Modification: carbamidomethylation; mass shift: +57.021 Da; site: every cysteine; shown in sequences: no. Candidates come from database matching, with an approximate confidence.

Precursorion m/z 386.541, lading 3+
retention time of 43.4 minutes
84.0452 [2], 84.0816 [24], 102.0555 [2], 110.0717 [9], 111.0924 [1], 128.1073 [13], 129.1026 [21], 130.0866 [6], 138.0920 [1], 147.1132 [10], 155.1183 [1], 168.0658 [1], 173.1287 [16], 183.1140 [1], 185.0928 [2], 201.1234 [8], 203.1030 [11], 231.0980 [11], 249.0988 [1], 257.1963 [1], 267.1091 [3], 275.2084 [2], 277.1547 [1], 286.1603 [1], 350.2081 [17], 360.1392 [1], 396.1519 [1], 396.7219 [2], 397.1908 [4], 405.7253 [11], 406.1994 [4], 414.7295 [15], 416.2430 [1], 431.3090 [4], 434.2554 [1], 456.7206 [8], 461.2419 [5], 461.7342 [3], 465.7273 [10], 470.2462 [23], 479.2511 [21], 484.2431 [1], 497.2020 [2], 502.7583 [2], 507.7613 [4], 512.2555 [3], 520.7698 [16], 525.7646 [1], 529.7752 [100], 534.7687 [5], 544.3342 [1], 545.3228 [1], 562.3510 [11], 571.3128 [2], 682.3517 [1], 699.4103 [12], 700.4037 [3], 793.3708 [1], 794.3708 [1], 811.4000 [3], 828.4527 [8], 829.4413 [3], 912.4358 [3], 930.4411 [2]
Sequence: VTEEHMRKK [90%]
Modifications: none
Molecular formula: C48H84N16O15S
Monoisotopic mass: 1156.6023 Da
Intensity explained: 80%
Bond coverage: 8 of 8
From protein: DNA endonuclease RBBP8 (RBBP8, Q99708)
Location: 94-102
Protein's organism: Homo sapiens
Order not shown by the fragments: none
Explained peaks:
529.7752	y(8)++
84.0816	imm. K-NH3
470.2462	y(7)-H2O++
479.2511	y(7)++
129.1026	y(1)-H2O
350.2081	y(5)++
173.1287	a(2)
520.7698	y(8)-H2O++
414.7295	y(6)++
699.4103	y(5)
231.0980	TE internal
562.3510	y(4)
405.7253	y(6)-H2O++
203.1030	TE-CO internal
147.1132	y(1)
110.0717	imm. H
828.4527	y(6)
201.1234	b(2)
130.0866	y(1)-NH3
431.3090	y(3)
267.1091	EH internal
102.0555	imm. E
84.0452	imm. E-H2O
497.2020	TEEH internal
275.2084	y(2)
183.1140	b(2)-H2O
257.1963	y(2)-H2O
249.0988	EH-H2O internal
416.2430	MRK internal
360.1392	TEE internal
545.3228	y(4)-NH3
396.1519	EEH internal

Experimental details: This one is from Homo sapiens. Sample conditions: material: glioblastoma cell line cells. Ion dissociation was performed by HCD.